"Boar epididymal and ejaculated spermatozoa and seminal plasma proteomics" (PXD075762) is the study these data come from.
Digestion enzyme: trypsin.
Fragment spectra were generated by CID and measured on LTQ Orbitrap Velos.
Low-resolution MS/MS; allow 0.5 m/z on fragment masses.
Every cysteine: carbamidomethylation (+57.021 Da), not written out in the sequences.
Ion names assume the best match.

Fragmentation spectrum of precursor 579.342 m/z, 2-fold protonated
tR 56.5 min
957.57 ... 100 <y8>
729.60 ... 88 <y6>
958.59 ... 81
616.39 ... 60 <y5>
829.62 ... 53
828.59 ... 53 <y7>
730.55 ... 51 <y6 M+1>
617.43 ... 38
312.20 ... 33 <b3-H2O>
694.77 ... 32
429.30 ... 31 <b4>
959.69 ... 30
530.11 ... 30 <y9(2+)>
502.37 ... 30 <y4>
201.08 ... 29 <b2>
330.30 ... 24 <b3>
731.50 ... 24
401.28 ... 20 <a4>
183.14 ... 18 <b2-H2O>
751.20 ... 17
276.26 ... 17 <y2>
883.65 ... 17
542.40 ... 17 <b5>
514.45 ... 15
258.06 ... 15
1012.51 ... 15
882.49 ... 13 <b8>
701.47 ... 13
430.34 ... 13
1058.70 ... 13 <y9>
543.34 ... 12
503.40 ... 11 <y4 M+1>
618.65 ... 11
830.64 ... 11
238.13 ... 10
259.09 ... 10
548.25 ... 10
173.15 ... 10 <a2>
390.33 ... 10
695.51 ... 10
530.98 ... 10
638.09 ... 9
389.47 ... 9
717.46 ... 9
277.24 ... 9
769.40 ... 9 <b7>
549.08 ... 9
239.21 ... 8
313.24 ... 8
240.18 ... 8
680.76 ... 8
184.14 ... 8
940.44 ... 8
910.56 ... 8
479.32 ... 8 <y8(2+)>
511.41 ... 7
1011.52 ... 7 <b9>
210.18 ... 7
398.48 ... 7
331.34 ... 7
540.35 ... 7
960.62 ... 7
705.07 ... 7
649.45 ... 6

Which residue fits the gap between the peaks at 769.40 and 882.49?
A difference of 113.09 is observed; it matches leucine or isoleucine (L/I), residue mass 113.08.

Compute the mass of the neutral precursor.
It is 1156.669 Da, since (m/z − 1.00728) × 2 gives that value.

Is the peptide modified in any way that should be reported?
The answer is no.

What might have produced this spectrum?
- VTEVINILEK: 0.99

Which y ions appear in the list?
y2, y4, y5, y6, y7, y8 and y9.

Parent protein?
LY6/PLAUR domain containing 4 (LYPD4, A0A4X1W3F4), residues 239 to 248; number of other genes with the same peptide: 1.